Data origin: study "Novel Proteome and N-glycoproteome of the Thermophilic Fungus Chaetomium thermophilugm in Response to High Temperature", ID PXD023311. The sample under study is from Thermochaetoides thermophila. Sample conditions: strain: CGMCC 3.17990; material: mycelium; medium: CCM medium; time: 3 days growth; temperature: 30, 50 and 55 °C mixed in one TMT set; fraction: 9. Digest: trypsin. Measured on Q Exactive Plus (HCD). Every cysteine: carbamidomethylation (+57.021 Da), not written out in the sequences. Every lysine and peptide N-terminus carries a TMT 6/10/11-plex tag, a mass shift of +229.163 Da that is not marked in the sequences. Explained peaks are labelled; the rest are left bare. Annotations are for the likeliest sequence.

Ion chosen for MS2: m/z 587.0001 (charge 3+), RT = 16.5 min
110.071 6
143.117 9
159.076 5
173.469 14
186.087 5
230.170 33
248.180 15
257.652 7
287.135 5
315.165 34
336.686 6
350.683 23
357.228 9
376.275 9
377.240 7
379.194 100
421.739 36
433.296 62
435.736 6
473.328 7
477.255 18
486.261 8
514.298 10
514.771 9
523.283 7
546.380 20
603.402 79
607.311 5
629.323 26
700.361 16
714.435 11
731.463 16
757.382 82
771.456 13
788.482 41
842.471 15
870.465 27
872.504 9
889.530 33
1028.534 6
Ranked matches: unassigned